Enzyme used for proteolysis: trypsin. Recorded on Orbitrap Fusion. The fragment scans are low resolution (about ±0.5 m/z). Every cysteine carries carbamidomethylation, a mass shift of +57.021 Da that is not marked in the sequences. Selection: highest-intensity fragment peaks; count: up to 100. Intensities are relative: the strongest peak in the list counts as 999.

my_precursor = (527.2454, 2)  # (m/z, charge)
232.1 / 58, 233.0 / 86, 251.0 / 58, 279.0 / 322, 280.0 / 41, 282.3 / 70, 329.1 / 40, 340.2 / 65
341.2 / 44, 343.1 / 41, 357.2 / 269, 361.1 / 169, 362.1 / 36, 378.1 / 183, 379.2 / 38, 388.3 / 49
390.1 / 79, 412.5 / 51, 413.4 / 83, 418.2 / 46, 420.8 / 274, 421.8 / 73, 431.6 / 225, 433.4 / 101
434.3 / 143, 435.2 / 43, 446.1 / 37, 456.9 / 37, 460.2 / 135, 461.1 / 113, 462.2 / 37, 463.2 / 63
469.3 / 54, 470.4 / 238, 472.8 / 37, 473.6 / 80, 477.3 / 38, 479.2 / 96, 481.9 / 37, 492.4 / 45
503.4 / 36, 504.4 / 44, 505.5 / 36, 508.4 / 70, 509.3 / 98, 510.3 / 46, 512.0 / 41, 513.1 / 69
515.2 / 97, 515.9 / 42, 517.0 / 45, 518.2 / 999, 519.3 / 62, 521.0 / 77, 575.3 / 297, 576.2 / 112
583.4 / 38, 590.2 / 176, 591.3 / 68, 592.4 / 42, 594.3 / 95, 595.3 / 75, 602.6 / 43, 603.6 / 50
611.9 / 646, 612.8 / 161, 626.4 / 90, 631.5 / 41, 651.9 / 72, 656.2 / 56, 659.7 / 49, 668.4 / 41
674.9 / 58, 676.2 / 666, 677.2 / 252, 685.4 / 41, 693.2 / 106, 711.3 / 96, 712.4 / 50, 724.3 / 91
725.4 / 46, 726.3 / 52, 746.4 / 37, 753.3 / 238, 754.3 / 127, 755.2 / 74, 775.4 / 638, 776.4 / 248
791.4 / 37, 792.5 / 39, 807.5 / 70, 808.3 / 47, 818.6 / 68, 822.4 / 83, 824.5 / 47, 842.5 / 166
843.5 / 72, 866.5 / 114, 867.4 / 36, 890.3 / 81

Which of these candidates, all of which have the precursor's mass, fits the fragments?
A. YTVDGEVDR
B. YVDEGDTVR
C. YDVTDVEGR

The answer is C. Matches among the b and y ions: 5 for A, 5 for B and 15 for C.

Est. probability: 99%
Fragment annotation:
232.1  y2
251.0  a2
279.0  b2
361.1  y3
362.1  y3 isotope
378.1  b3
379.2  b3 isotope
460.2  y4
479.2  b4
518.2  p-H2O++
575.3  y5
594.3  b5
676.2  y6
677.2  y6 isotope
693.2  b6
775.4  y7
776.4  y7 isotope
822.4  b7
890.3  y8